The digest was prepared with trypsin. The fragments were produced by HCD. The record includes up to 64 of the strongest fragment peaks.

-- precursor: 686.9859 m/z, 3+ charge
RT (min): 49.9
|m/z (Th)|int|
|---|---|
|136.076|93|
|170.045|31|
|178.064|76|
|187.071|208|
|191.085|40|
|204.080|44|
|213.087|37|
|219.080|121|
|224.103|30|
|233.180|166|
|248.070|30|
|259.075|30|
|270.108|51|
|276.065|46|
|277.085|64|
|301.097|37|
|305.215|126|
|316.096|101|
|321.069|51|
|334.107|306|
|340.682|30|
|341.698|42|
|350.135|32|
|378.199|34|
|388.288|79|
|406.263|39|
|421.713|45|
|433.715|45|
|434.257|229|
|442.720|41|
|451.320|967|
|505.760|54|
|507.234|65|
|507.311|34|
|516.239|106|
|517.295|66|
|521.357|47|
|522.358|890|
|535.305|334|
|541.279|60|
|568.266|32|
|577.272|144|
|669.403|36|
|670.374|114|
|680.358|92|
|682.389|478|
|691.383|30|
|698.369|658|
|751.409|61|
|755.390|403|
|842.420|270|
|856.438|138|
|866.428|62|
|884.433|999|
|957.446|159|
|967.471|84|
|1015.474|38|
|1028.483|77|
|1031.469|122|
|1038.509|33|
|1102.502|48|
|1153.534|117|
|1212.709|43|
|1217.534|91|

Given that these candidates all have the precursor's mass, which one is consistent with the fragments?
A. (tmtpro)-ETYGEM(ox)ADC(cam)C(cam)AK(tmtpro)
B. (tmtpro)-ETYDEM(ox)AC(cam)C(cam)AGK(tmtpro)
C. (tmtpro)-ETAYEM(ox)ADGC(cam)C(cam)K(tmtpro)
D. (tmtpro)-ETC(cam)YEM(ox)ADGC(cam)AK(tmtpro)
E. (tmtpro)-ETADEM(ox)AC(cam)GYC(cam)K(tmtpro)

(tmtpro)-ETYGEM(ox)ADC(cam)C(cam)AK(tmtpro), choice A.

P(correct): 0.99
Assigned peaks:
y1 451.32
y2 522.36
y3 682.39
y3 2+ 341.70
y4 842.42
y4 2+ 421.71
y5 957.45
y6 1028.48
b1 434.26
b2 535.31
b3 698.37
b4 755.39
b5 884.43
b6 1031.47
b7 1102.50
b8 1217.53
b2-H2O 517.30
b3-H2O 680.36
b5-H2O 866.43
b6-CH4SO 967.47
b7-CH4SO 1038.51
b8-CH4SO 1153.53
a1 406.26
a2 507.31
a3 670.37
a5 856.44
internal-GE 187.07
internal-M(ox)A-CO 191.09
internal-M(ox)A 219.08
internal-DC(cam)-CO 248.07
internal-EM(ox)-H2O 259.08
internal-DC(cam) 276.07
internal-EM(ox) 277.09
internal-GEM(ox)-H2O 316.10
internal-C(cam)C(cam) 321.07
internal-GEM(ox) 334.11
internal-YGE 350.14
imm Y 136.08
cleaved tag 305.22